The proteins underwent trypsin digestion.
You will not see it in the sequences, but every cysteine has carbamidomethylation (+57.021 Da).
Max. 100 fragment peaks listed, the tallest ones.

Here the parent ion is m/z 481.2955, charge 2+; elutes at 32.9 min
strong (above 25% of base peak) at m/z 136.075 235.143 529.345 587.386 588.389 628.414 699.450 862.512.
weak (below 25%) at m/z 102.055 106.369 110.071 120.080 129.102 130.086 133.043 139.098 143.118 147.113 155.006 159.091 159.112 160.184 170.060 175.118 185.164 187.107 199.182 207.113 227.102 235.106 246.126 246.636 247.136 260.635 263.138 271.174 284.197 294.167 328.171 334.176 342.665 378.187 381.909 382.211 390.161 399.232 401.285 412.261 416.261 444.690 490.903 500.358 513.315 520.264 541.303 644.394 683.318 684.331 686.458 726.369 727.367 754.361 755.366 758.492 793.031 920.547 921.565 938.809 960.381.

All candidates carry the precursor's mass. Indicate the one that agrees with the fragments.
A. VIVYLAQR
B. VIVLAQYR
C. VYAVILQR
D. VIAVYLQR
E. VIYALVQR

Pick C, VYAVILQR. Per candidate, the matched b and y ions number 2 for A, 2 for B, 8 for C, 4 for D and 2 for E.

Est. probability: 0.99
Fragment ions: 136.075: immonium Y | 175.118: y1 | 207.113: int(YA-28) | 235.106: int(YA) | 235.143: a2 | 263.138: b2 | 284.197: int(AVI) | 334.176: b3 | 399.232: y3-17 | 416.261: y3 | 529.345: y4 | 628.414: y5 | 699.450: y6 | 862.512: y7